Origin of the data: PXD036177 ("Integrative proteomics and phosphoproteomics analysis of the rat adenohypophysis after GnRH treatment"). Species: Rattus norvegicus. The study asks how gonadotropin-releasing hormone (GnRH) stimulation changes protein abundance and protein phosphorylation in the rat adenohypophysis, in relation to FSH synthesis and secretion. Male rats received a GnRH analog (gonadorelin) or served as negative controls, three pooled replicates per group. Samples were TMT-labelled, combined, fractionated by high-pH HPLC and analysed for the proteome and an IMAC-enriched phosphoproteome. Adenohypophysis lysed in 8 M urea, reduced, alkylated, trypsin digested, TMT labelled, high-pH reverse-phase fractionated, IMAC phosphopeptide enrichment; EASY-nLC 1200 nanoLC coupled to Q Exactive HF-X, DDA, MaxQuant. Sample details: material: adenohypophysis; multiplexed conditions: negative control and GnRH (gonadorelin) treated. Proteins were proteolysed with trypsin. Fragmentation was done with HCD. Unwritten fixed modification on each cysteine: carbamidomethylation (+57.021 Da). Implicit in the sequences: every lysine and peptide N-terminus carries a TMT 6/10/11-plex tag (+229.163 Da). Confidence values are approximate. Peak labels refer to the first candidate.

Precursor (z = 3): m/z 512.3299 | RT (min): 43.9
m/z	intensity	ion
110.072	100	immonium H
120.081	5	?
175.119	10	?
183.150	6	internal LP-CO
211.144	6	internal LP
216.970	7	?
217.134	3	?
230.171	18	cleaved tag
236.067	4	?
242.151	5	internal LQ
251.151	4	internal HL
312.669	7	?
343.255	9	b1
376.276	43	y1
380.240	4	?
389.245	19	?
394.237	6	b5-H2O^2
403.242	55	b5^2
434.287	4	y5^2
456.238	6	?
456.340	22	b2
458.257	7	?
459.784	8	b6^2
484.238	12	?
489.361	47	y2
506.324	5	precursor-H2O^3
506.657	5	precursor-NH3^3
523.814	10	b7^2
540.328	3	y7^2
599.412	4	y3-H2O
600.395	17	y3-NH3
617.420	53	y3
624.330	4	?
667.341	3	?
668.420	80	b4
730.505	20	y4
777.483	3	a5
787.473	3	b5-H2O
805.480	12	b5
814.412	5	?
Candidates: {"LLPDHLQLK": "99%"}
Chemical formula: C66[13C]8H125N15[15N]2O17; Calculated monoisotopic mass: 1533.9648 Da; Mass error: +2.0 ppm; Explained intensity: 85%; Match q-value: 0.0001; Protein: Homocysteine-responsive endoplasmic reticulum-resident ubiquitin-like domain member 2 protein (Herpud2, Q66HH4); Protein positions: 62-70; Precursor neutral mass: 1533.968 Da; Order taken from the database: P3-D4